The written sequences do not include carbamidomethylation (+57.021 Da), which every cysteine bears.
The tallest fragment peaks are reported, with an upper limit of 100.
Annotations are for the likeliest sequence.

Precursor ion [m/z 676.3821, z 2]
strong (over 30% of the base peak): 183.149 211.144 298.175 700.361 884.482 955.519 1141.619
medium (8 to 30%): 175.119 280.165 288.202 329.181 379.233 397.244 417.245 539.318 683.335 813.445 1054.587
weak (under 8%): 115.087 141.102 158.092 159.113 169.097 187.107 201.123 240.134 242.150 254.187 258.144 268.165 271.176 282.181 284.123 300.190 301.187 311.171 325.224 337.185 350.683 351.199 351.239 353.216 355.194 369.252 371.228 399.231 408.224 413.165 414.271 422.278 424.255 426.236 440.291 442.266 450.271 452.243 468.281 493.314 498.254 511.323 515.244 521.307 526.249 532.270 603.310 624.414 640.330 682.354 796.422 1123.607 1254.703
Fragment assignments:
  175.119 y_1
  288.202 y_2
  417.245 y_3
  532.270 y_4
  603.310 y_5
  700.361 y_6
  350.683 y_6^2+
  813.445 y_7
  884.482 y_8
  955.519 y_9
  1054.587 y_10
  1141.619 y_11
  1254.703 y_12
  211.144 b_2
  298.175 b_3
  397.244 b_4
  468.281 b_5
  539.318 b_6
  158.092 y_1-NH3
  271.176 y_2-NH3
  399.231 y_3-H2O
  515.244 y_4-NH3
  682.354 y_6-H2O
  683.335 y_6-NH3
  796.422 y_7-NH3
  1123.607 y_11-H2O
  280.165 b_3-H2O
  379.233 b_4-H2O
  450.271 b_5-H2O
  521.307 b_6-H2O
  183.149 a_2
  369.252 a_4
  511.323 a_6
  141.102 internal-PA-CO
  159.113 internal-SV-CO
  169.097 internal-PA
  187.107 internal-SV
  201.123 internal-IS
  240.134 internal-SVA-H2O
  242.150 internal-VAA
  258.144 internal-SVA
  282.181 internal-AIP
  284.123 internal-PAD
  300.190 internal-ISV
  329.181 internal-SVAA
  353.216 internal-AAIP
  371.228 internal-ISVA
  413.165 internal-PADE
  526.249 internal-PADEL
Assignment: PISVAAIPADELR (near certain)
Modified residues: none | Monoisotopic mass: 1350.7507 Da | Bonds covered: 12 of 12 | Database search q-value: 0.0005 | Precursor neutral mass: 1350.750 Da | Cleavage: one end was not made by the enzyme | Stretches of unproven order: none

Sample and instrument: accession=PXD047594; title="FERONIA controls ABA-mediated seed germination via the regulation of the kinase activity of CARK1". Sample origin: Arabidopsis thaliana. Sample conditions: material: immunoprecipitated protein; extract: immunoprecipitation, tryptic digest. Proteolysis: trypsin. Instrument and fragmentation method: Q Exactive HF, HCD.